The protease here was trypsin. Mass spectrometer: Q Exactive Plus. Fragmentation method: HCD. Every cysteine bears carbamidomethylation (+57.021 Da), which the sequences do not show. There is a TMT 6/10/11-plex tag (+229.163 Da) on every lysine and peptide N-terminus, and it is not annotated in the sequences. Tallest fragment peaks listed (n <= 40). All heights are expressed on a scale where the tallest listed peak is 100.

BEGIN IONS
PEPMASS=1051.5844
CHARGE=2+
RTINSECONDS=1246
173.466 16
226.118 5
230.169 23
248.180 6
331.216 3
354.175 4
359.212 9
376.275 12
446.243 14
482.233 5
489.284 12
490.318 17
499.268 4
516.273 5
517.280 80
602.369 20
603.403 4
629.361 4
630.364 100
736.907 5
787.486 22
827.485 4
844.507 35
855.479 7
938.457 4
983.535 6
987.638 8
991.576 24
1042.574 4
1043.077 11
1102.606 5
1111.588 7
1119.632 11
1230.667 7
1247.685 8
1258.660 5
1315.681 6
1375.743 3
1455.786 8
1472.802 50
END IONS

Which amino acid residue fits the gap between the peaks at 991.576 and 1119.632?
gap=128.056; residue=glutamine (Q); residue mass=128.059

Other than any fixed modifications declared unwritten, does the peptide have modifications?
No, none.

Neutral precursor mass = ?
The neutral mass is 2101.154 Da, from (m/z − 1.00728) × 2.

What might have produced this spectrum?
ESAIPQQQFGPSINK
Probability: 99%
Could also be: nothing close

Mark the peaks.
y1 at 376.275; y2 at 490.318; y3 at 603.403; y5 at 787.486; y6 at 844.507; y7 at 991.576; y8 at 1119.632; y9 at 1247.685; y10 at 1375.743; y11 at 1472.802; y11(2+) at 736.907; b1 at 359.212; b2 at 446.243; b3 at 517.280; b4 at 630.364; b6 at 855.479; b7 at 983.535; b8 at 1111.588; b9 at 1258.660; b10 at 1315.681; y6-NH3 at 827.485; y8-NH3 at 1102.606; y9-NH3 at 1230.667; y11-NH3 at 1455.786; b3-H2O at 499.268; a1 at 331.216; a3 at 489.284; a4 at 602.369; precursor-H2O(2+) at 1042.574; precursor-NH3(2+) at 1043.077; internal PQ at 226.118; internal PQQ at 354.175; internal PQQQ at 482.233; cleaved tag at 230.169

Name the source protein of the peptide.
Putative ubiquitin binding protein (CTHT_0004050, G0RZS8, Chaetomium thermophilum), residues 336 to 350.

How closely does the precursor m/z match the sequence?
The error is -1.5 ppm, given a calculated m/z of 1051.5860.

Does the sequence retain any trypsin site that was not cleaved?
Zero.